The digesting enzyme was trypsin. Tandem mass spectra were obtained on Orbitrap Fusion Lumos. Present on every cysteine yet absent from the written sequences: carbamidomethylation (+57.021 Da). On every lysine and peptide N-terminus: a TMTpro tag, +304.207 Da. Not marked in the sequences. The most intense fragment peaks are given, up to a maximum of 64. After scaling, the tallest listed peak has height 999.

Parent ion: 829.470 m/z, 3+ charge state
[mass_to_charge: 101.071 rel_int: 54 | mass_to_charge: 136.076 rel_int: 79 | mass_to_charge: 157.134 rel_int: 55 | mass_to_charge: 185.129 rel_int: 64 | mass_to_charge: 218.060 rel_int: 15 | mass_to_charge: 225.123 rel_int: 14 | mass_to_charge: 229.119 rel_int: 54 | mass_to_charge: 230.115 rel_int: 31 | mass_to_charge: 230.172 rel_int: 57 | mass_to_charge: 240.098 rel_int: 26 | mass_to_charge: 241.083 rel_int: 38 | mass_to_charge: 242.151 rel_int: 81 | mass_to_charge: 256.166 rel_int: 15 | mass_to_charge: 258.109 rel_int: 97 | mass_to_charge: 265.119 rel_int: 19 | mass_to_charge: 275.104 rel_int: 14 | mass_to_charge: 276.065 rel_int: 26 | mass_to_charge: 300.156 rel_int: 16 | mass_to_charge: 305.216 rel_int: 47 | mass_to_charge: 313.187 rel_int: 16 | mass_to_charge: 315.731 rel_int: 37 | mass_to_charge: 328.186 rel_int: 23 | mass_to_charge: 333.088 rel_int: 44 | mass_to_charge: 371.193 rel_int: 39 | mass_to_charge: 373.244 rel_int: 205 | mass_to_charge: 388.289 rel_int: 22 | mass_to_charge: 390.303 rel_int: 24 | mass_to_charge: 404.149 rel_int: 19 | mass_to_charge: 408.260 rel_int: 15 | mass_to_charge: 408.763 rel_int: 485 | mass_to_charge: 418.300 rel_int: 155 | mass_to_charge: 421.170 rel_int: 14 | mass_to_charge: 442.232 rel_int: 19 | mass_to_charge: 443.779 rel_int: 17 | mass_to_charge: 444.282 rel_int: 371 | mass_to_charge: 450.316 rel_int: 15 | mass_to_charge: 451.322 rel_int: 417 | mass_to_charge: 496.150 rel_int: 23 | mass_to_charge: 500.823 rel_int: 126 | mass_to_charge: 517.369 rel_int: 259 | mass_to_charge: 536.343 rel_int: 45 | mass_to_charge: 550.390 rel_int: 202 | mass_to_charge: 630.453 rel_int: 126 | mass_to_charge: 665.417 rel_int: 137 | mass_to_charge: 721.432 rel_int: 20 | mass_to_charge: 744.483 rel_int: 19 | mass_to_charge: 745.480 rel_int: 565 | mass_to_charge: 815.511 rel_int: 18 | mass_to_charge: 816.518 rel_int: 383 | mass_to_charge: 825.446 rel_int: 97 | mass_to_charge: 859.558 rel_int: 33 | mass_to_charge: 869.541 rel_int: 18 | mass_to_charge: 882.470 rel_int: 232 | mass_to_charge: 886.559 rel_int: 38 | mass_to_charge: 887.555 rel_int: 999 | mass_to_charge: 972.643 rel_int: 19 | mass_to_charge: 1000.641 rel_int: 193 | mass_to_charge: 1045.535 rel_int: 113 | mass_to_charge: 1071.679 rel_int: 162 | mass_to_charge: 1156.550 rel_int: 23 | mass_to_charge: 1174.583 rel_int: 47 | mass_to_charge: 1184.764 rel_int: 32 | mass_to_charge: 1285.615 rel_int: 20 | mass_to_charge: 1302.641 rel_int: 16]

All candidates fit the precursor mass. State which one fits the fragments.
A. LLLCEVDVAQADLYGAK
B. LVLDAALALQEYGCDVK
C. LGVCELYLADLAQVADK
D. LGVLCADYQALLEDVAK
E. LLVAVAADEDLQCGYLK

Candidate B: LVLDAALALQEYGCDVK. The counts of b and y ions that match are 2 for A, 17 for B, 2 for C, 2 for D and 3 for E.

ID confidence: confident, 99%
Fragment annotation:
- 101.071: imm. Q
- 136.076: imm. Y
- 157.134: internal-AL-CO
- 185.129: internal-AL
- 218.060: internal-GC
- 229.119: internal-LD
- 230.115: internal-QE-CO
- 240.098: internal-QE-H2O
- 242.151: internal-LQ
- 256.166: internal-AAL
- 258.109: internal-QE
- 276.065: internal-CD
- 300.156: internal-LDA
- 305.216: whole tag
- 313.187: internal-ALQ
- 328.186: internal-VLD
- 333.088: internal-GCD
- 371.193: internal-LQE
- 390.303: a1
- 418.300: b1
- 421.170: internal-QEY
- 442.232: internal-ALQE
- 451.322: y1
- 496.150: internal-YGCD
- 517.369: b2
- 550.390: y2
- 630.453: b3
- 665.417: y3
- 745.480: b4
- 816.518: b5
- 825.446: y4
- 859.558: a6
- 869.541: b6-H2O
- 882.470: y5
- 887.555: b6
- 972.643: a7
- 1000.641: b7
- 1045.535: y6
- 1071.679: b8
- 1174.583: y7
- 1184.764: b9
- 1285.615: y8-NH3
- 1302.641: y8